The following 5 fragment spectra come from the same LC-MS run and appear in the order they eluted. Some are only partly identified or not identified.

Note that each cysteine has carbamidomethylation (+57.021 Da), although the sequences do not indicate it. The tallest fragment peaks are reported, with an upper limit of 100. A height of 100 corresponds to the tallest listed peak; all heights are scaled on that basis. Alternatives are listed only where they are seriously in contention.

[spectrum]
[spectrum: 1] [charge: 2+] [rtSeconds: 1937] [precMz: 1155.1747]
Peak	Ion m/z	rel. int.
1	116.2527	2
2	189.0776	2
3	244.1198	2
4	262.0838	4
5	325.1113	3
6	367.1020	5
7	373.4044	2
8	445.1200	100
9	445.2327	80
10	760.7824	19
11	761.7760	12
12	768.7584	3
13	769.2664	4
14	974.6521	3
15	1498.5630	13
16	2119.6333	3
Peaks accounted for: none
Possible identities: unassigned

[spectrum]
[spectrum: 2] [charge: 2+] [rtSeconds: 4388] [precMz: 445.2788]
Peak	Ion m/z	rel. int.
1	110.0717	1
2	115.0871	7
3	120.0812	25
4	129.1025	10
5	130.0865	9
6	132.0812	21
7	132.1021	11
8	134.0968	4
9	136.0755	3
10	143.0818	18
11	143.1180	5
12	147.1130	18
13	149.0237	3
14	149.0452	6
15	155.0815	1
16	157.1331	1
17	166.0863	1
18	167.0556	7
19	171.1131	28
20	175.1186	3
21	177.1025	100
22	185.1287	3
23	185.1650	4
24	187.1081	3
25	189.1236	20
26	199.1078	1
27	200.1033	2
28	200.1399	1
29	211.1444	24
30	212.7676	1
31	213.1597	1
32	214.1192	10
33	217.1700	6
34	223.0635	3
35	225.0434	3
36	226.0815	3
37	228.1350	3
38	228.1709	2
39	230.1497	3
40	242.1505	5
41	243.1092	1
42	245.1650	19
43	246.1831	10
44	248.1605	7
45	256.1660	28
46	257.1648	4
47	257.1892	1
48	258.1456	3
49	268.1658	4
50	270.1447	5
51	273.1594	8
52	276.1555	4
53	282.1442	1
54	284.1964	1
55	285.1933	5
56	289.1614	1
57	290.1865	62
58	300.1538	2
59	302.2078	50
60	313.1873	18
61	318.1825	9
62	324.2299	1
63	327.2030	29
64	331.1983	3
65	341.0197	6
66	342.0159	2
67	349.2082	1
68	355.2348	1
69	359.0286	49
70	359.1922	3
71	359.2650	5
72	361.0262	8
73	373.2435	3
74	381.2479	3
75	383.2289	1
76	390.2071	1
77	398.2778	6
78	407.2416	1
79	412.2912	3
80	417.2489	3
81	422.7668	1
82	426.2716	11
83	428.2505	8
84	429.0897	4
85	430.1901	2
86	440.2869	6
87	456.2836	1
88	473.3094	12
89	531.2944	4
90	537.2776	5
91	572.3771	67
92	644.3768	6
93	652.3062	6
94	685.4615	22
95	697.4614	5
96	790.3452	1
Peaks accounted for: 327.2030 (b4+), 120.0812 (F immonium), 147.1130 (y1+), 129.1025 (a2+), 214.1192 (b3+), 246.1831 (y2+), 130.0865 (y1-NH3+), 644.3768 (b7+), 359.2650 (y3+), 531.2944 (b6+), 228.1709 (y2-H2O+)
Possible identities:
- VGGLGFLVK - 90%
Bonds covered: 5 of 8
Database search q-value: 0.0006
Source protein: Nitric oxide synthase 1 (NOS1, P29475)
Taxon: Homo sapiens

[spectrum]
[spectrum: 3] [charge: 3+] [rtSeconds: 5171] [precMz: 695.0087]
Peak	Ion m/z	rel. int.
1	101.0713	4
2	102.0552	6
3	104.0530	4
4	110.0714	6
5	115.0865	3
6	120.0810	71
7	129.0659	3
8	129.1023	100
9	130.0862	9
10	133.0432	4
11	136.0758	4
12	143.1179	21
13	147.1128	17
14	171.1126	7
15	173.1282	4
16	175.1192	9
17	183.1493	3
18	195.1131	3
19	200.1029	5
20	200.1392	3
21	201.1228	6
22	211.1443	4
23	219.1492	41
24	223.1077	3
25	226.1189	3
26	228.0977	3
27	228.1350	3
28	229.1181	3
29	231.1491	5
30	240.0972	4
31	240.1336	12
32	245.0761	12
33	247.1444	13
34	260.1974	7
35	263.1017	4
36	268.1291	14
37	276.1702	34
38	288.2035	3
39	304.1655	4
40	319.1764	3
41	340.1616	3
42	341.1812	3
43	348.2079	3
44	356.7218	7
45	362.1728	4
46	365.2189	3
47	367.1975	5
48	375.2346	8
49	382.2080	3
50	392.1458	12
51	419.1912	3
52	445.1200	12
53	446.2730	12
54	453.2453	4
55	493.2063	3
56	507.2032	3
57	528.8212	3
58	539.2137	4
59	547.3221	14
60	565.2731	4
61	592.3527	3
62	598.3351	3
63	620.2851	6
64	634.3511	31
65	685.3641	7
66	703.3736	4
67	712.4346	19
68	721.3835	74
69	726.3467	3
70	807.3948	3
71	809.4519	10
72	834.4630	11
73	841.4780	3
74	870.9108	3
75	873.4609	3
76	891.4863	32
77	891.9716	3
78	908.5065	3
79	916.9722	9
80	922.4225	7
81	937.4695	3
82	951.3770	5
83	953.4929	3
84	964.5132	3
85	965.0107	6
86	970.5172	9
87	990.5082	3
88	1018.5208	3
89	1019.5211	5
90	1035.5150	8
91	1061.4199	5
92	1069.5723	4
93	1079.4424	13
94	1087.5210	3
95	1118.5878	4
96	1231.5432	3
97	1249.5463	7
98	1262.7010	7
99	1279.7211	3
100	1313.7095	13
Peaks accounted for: 721.3835 (y7+), 120.0810 (F immonium), 891.4863 (y9+), 634.3511 (y6+), 547.3221 (y5+), 1079.4424 (b11+), 446.2730 (y4+), 834.4630 (y8+), 175.1192 (y1+), 375.2346 (y3+), 1249.5463 (b13+), 620.2851 (b6+), 102.0552 (E immonium), 1061.4199 (b11-H2O+), 951.3770 (b9+), 200.1029 (b3+), 133.0432 (C(cam) immonium), 703.3736 (y7-H2O+), 101.0713 (a2+), 507.2032 (b5+), 228.1350 (int. GLG), 1231.5432 (b13-H2O+), 288.2035 (y2+), 129.0659 (b2+)
Possible identities:
- AGAFCLSEDAGLGISSTASLR - 99%
Bonds covered: 15 of 20
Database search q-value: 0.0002

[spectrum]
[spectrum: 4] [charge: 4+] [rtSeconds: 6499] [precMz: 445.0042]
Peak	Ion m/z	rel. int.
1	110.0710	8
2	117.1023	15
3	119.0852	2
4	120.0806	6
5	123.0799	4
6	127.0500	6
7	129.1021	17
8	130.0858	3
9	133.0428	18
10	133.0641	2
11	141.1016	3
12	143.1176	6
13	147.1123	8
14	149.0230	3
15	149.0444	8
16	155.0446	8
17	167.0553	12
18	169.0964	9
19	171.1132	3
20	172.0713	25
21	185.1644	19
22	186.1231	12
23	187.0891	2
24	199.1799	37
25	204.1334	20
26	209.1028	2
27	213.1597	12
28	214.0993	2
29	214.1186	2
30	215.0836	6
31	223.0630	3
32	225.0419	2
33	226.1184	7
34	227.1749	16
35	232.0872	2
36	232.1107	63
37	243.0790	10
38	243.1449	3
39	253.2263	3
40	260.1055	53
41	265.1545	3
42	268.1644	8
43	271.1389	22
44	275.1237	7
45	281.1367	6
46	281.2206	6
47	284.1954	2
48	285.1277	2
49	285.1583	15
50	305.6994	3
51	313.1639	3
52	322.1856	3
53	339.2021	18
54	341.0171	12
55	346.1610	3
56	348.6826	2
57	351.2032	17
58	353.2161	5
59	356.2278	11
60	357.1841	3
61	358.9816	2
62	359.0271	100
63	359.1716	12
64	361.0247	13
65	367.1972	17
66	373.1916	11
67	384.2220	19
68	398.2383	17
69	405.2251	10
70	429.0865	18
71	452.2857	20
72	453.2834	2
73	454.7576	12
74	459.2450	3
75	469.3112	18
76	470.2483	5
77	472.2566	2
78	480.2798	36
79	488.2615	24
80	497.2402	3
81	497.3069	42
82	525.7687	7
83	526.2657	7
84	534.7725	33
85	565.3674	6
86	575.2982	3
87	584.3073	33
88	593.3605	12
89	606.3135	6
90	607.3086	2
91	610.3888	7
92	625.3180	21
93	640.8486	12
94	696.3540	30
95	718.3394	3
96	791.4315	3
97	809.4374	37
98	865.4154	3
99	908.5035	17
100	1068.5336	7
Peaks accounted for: 497.3069 (b5+), 199.1799 (a2+), 809.4374 (y7+), 480.2798 (b5-NH3+), 584.3073 (y10++), 534.7725 (y9++), 696.3540 (y6+), 488.2615 (y4+), 271.1389 (int. GNV), 625.3180 (y5+), 204.1334 (y2+), 384.2220 (int. LGNV), 133.0428 (C(cam) immonium), 469.3112 (a5+), 398.2383 (b4+), 129.1021 (y1-H2O+), 351.2032 (y3+), 908.5035 (y8+), 227.1749 (b2+), 640.8486 (y11++), 593.3605 (b6-NH3+), 454.7576 (y8++), 359.1716 (int. VCV), 186.1231 (y2-H2O+), 373.1916 (int. LVC), 405.2251 (y7++), 110.0710 (H immonium), 147.1123 (y1+), 526.2657 (y9-NH3++), 610.3888 (b6+), 1068.5336 (y9+), 120.0806 (F immonium), 470.2483 (y4-H2O+), 322.1856 (int. LAH), 459.2450 (int. LAHH), 346.1610 (int. AHH), 313.1639 (y5++), 130.0858 (y1-NH3+), 472.2566 (int. VLVC), 284.1954 (b3+), 348.6826 (y6++)
Possible identities:
- LLGNVLVCVLAHHFGK - 99%
Bonds covered: 14 of 15
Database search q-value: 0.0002
Source protein: Hemoglobin subunit beta (HBB, P68871)
Taxon: Homo sapiens

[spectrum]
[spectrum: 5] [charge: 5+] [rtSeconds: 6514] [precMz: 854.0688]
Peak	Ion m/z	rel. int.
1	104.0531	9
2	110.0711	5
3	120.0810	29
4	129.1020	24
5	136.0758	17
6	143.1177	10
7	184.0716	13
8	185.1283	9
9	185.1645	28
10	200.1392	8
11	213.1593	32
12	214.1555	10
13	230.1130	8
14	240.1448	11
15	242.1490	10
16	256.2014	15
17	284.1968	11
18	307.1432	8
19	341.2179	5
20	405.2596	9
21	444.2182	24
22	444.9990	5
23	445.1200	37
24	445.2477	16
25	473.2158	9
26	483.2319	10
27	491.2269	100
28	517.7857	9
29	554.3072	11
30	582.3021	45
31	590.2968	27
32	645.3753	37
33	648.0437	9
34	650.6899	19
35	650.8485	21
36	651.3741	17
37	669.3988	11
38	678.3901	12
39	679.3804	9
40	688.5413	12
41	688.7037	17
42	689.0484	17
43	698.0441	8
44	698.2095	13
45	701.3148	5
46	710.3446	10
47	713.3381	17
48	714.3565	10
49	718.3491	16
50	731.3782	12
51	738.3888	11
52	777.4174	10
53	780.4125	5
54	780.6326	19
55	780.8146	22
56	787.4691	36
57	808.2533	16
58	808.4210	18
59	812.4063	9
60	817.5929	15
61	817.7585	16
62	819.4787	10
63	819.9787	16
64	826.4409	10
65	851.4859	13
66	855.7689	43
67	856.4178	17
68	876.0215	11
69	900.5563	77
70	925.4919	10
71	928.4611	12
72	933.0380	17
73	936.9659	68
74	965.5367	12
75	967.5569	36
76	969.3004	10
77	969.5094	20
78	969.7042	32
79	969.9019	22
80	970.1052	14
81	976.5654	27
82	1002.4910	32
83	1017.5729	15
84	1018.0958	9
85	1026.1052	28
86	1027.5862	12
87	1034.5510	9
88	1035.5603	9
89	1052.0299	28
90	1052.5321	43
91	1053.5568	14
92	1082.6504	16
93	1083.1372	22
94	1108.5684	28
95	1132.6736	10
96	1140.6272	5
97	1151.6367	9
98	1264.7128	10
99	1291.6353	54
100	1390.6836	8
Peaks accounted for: 491.2269 (y4+), 900.5563 (b8+), 936.9659 (y16++), 1291.6353 (y11+), 582.3021 (int. PTFHV), 1052.5321 (y18++ M+1), 787.4691 (b7+), 967.5569 (b18-H2O++), 1002.4910 (y17++), 213.1593 (b2+), 120.0810 (F immonium), 185.1645 (a2+), 1108.5684 (y19++), 1026.1052 (b19++), 1052.0299 (y18++), 590.2968 (y5+), 976.5654 (b18++), 129.1020 (y1-H2O+), 933.0380 (b17++), 651.3741 (b18+++), 718.3491 (y6+), 819.9787 (b15++ M+1), 1082.6504 (b20++), 445.2477 (int. VPFT), 256.2014 (a3+), 1017.5729 (b19-NH3++), 928.4611 (y8-H2O+), 876.0215 (b16++), 284.1968 (b3+), 819.4787 (b15++), 214.1555 (int. LQ-CO), 483.2319 (int. PTFH), 242.1490 (int. LQ), 104.0531 (M immonium), 473.2158 (y4-H2O+), 185.1283 (int. LA), 307.1432 (y2+), 1390.6836 (y12+), 110.0711 (H immonium), 341.2179 (int. LQV)
Possible identities:
- VLADKFIIPGLKLNDLNSVLVMPTFHVPFTDLQVPSCK - 90%
Bonds covered: 18 of 37
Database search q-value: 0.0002
Source protein: Apolipoprotein B-100 (APOB, P04114)
Taxon: Homo sapiens

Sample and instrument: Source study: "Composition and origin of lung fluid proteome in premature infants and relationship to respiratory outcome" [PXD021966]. organism=Homo sapiens. Recorded for this sample: material: blood plasma; clinical group: intubated premature infant with lung injury. The digest was prepared with trypsin. Fragmentation was carried out by HCD, with Q Exactive as the instrument.